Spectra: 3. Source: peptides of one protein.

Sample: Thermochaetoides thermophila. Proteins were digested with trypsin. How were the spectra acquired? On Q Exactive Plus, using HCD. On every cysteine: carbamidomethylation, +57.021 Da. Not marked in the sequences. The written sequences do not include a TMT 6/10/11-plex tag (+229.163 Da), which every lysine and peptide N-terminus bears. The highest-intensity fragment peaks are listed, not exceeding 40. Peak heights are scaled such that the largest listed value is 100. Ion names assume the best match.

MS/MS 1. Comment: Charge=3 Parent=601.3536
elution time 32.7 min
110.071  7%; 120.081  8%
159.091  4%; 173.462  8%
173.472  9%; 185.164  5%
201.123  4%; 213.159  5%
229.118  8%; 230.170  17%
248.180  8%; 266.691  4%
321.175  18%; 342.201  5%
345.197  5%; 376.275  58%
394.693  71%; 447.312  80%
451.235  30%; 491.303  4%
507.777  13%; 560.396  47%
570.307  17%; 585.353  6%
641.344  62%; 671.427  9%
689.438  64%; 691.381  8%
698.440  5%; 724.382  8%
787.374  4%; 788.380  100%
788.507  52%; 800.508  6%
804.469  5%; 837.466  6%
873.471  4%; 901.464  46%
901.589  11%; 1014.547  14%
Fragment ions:
185.164: int. LV-CO
201.123: int. VE-CO
213.159: int. LV
229.118: int. VE
230.170: cleaved tag
342.201: int. LVE
345.197: b1
376.275: y1
447.312: y2
560.396: y3
570.307: b4
641.344: b5
671.427: y4-H2O
689.438: y4
724.382: b6-CH4SO
788.380: b6
788.507: y5
837.466: b7-CH4SO
873.471: a7
901.464: b7
901.589: y6
1014.547: b8
Ranked matches:
- DPGAAM(ox)ILVELAK | very high

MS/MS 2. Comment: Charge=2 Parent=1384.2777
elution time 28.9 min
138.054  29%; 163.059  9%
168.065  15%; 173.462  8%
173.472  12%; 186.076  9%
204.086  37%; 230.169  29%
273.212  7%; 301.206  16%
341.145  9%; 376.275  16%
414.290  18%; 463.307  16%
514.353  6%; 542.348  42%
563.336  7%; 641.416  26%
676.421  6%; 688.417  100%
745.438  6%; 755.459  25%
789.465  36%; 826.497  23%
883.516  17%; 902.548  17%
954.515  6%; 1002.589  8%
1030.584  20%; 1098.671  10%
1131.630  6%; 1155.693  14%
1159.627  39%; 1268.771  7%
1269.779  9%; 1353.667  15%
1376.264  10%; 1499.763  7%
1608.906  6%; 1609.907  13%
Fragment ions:
230.169: cleaved tag
273.212: a1
301.206: b1
341.145: int. PGAD
376.275: y1
414.290: b2
463.307: y2
514.353: a3
542.348: b3
641.416: b4
688.417: y4
755.459: b5
789.465: y5
826.497: b6
883.516: b7
902.548: y6
1002.589: a8
1030.584: b8
1098.671: y8
1131.630: a9
1155.693: y9
1159.627: b9
1268.771: y10
1269.779: y10 iso1
1499.763: b13
1608.906: y14
Ranked matches:
- ALQVNAGFEPGADLGPVITPQSK | high

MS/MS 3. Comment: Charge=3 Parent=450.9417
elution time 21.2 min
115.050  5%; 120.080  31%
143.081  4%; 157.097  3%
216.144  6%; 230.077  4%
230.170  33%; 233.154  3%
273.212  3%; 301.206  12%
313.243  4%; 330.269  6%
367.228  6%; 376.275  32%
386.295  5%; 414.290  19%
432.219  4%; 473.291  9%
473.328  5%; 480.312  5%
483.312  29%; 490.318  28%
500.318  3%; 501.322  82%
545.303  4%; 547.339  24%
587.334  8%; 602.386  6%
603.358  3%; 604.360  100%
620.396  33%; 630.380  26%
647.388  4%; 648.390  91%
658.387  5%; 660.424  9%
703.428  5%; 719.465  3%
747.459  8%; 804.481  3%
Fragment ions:
115.050: int. GG
120.080: imm(F)
157.097: int. VG
230.170: cleaved tag
273.212: a1
301.206: b1
376.275: y1
386.295: a2
414.290: b2
473.291: y2-NH3
473.328: a3
483.312: b3-H2O
490.318: y2
501.322: b3
547.339: y3
587.334: y4-NH3
604.360: y4
620.396: a4
630.380: b4-H2O
648.390: b4
703.428: y5
719.465: a5
747.459: b5
804.481: b6
Ranked matches:
- AISFVGGNK | very high

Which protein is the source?
methylmalonate-semialdehyde dehydrogenase (CoA acylating) (CTHT_0053600, G0SBH5, Chaetomium thermophilum).

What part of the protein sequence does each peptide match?
DPGAAMILVELAK (267-279), AISFVGGNK (309-317), ALQVNAGFEPGADLGPVITPQSK (395-417).

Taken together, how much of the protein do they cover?
Covered: 45 of 589 residues = 8%.